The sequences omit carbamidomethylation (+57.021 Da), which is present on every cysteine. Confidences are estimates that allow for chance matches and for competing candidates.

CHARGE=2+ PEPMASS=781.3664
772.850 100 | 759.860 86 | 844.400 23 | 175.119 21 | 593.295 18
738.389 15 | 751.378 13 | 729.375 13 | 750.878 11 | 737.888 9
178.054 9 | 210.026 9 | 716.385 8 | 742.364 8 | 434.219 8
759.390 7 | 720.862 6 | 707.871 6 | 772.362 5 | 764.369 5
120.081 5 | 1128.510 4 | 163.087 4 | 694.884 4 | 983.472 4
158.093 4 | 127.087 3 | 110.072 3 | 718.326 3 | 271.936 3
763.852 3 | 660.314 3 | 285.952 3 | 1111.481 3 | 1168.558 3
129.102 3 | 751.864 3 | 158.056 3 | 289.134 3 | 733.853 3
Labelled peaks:
175.119 y1
434.219 y3
660.314 y5
844.400 y7
593.295 y10 2+
718.326 b6
1128.510 b10
158.093 y1-NH3
289.134 y2-NH3
983.472 y8-NH3
1168.558 y10-NH3
1111.481 b10-NH3
163.087 a1
772.362 precursor-H2O 2+
772.850 precursor-NH3 2+
120.081 F immonium
Best match: [+43.0058]-FGEGQRPSPEQMR
Match probability: 0.40
Competing matches: anything else (prob. 0.60)
Precursor neutral mass: 1560.718 Da

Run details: The material is from Candidatus Nitrospira inopinata. Protease for the digest: trypsin. Setup: Q Exactive HF, HCD.